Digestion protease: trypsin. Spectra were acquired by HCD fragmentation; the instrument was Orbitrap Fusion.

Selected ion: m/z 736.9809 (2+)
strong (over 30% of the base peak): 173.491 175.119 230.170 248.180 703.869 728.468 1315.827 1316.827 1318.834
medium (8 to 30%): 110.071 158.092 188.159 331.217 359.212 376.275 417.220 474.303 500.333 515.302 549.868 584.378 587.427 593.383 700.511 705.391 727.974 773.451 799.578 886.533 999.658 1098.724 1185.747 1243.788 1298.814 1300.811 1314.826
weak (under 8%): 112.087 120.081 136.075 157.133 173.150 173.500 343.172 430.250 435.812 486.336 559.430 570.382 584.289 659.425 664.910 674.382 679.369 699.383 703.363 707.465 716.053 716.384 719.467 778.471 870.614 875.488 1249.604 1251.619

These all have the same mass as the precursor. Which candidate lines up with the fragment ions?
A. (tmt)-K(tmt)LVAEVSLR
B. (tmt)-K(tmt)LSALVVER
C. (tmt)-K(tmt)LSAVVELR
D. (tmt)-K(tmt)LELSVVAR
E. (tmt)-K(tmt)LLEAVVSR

Answer: A ((tmt)-K(tmt)LVAEVSLR). Ion types: b and y; matched: 15 for A, 6 for B, 7 for C, 5 for D and 5 for E.

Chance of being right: 99%
Assigned peaks: y1 = 175.119, y4 = 474.303, y6 = 674.382, y7 = 773.451, y8 = 886.533, b1 = 587.427, b2 = 700.511, b3 = 799.578, b4 = 870.614, b4^2 = 435.812, b5 = 999.658, b5^2 = 500.333, b6 = 1098.724, b6^2 = 549.868, b7^2 = 593.383, y1-NH3 = 158.092, b7-H2O^2 = 584.378, a1 = 559.430, prec-H2O^2 = 727.974, prec-NH3^2 = 728.468, imm. R-NH3 = 112.087, intact tag = 230.170